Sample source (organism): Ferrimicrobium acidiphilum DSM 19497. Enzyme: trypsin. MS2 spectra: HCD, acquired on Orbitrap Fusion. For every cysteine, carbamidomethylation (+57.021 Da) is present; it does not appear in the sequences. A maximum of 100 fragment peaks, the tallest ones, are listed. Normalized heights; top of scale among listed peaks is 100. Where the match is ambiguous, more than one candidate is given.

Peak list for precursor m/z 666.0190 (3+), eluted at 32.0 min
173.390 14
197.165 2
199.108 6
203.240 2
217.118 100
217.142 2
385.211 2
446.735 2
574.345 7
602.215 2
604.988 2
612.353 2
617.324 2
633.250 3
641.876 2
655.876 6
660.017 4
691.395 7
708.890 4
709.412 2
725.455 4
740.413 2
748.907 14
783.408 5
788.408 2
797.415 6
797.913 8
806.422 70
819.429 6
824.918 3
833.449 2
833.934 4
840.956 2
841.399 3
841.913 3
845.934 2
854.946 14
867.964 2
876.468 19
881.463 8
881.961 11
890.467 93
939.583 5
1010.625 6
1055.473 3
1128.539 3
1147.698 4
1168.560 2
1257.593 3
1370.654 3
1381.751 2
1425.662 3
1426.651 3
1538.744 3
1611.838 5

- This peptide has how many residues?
  It has 18 residues.

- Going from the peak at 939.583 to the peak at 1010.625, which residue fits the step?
  Between the peaks lies a gap of 71.042, matching alanine (A), for which the residue mass is 71.037.

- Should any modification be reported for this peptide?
  Yep: deamidation on N13.

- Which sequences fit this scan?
  KLLEQLTIAHYAN[Deamidated]DPAPT
P(correct): 0.99

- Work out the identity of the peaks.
  - y(2)-H2O, 199.11
- y(2), 217.12
- y(4), 385.21
- b(10)++, 574.35
- b(11)++, 655.88
- precursor-H2O+++, 660.02
- b(12)++, 691.40
- b(6), 725.46
- b(13)++, 748.91
- b(14)-H2O++, 797.42
- b(14)-NH3++, 797.91
- b(14)++, 806.42
- b(15)++, 854.95
- b(16)-H2O++, 881.46
- b(16)-NH3++, 881.96
- b(16)++, 890.47
- b(8), 939.58
- b(9), 1010.63
- b(14), 1611.84

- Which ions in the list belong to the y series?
  y2 and y4.

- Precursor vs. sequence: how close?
  We calculate m/z 666.0177, so the error is +1.9 ppm.